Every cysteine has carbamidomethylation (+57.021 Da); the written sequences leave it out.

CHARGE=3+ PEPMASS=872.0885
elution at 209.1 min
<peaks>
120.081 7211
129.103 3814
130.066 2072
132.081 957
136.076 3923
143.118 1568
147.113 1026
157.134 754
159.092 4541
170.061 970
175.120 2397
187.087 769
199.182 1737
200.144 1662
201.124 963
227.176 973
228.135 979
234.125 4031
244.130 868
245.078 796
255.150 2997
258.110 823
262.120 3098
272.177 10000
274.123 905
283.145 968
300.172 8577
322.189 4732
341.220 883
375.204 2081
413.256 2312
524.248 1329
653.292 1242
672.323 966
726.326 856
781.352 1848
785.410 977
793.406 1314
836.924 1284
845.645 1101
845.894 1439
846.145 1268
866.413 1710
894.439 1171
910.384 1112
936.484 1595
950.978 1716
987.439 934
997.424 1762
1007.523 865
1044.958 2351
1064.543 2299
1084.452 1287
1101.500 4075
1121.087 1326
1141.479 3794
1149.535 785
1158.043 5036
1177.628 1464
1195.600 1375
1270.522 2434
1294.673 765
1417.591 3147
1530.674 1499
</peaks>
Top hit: WLIIDEADKLFEGSSEQESDFR (99%)
Mods: none | Formula: C116H172N28O41 | Precursor mass error: +7.7 ppm | Matched intensity: 58% | Protein: Probable ATP-dependent RNA helicase DDX52 (A0A8R2ARM0) | Residues: 279-300 | Species: Bombyx mori
Fragment matches: 120.08 = F immonium; 159.09 = W immonium; 175.12 = y1; 199.18 = int(LI-CO); 227.18 = int(LI); 244.13 = int(DK); 245.08 = int(DE); 258.11 = int(EQ); 272.18 = a2; 300.17 = b2; 322.19 = y2; 413.26 = b3; 524.25 = y4; 653.29 = y5; 781.35 = y6; 866.41 = p-NH3+++; 987.44 = y17++; 997.42 = y8; 1044.96 = y18++; 1084.45 = y9; 1101.50 = y19++; 1141.48 = y10; 1149.54 = y20-NH3++; 1158.04 = y20++; 1270.52 = y11; 1417.59 = y12; 1530.67 = y13

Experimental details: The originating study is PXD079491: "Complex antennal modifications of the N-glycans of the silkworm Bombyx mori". Organism: Bombyx mori. The sample: extract: HILIC glycopeptide enrichment, trypsin in-solution digest. Proteins were digested with trypsin. MS2 spectra: HCD, acquired on Q Exactive HF.